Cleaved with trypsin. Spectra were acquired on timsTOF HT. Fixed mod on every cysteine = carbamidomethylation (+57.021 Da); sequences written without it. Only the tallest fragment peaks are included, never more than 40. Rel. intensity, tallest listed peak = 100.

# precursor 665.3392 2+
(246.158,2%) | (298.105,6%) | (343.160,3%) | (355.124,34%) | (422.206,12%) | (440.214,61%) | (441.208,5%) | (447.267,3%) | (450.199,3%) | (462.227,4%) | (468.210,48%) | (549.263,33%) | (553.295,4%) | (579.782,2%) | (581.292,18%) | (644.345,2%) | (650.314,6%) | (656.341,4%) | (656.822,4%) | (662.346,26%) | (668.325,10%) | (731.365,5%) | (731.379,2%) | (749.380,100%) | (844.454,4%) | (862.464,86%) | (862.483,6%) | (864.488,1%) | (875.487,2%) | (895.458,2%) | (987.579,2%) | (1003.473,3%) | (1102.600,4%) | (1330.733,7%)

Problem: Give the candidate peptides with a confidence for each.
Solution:
1. [-17.0265]-QADGILSLSTDAR: 99%

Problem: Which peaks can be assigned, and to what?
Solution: 749.38 y7 | 862.46 y8 | 440.21 a5 | 468.21 b5 | 355.12 b4 | 549.26 y5 | 662.35 y6 | 581.29 b6 | 668.33 b7 | 650.31 b7-H2O | 298.11 b3 | 731.37 y7-H2O | 553.30 a6 | 844.45 y8-H2O | 462.23 y4 | 656.82 precursor-NH3 2+ | 450.20 b5-H2O | 246.16 y2 | 644.35 y6-H2O

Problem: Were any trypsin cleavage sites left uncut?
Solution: None were missed.

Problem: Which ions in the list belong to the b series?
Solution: b3, b4, b5, b6 and b7.

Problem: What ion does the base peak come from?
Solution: m/z 749.380, ion y7, the last 7 residues (SLSTDAR), charge 1+.